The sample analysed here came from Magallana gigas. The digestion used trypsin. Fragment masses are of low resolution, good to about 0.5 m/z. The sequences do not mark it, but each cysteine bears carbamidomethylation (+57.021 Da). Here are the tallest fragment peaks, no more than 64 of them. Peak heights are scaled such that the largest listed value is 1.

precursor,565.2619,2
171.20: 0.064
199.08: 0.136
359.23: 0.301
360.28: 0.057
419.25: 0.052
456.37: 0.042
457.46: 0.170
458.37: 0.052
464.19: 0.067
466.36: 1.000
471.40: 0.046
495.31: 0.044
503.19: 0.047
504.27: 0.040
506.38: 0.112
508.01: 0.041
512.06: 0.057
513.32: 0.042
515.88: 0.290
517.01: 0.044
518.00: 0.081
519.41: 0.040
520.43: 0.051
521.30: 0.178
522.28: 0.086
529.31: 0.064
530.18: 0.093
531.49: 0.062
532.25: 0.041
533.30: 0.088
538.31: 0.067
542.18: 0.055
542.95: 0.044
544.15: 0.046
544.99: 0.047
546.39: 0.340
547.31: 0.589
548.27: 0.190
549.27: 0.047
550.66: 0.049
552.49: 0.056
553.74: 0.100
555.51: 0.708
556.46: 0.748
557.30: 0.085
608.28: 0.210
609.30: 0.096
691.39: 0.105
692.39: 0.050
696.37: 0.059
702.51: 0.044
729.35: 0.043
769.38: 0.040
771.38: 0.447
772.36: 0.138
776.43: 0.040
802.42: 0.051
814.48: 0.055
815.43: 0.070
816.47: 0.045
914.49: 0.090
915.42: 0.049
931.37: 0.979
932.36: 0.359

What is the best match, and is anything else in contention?
#1 VVCYSGSTEK [secure, 99%]

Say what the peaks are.
m/z 171.20: a2
m/z 199.08: b2
m/z 359.23: b3
m/z 457.46: y8-H2O++
m/z 464.19: y4
m/z 466.36: y8++
m/z 503.19: y5-H2O
m/z 515.88: y9++
m/z 521.30: y5
m/z 522.28: b4
m/z 556.46: p-H2O++
m/z 608.28: y6
m/z 609.30: b5
m/z 771.38: y7
m/z 772.36: y7 M+1
m/z 931.37: y8
m/z 932.36: y8 M+1

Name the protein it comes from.
Dynein heavy chain 2, axonemal (CGI_10022792, K1R168), residues 105 to 114; it is shared, with other genes numbering 185.

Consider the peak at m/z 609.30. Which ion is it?
The peak at m/z 609.30 belongs to b5, i.e. the first 5 residues (VVCYS), charge 1+.

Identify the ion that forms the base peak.
The peak at m/z 466.36 belongs to y8++, i.e. the last 8 residues (CYSGSTEK), charge 2+.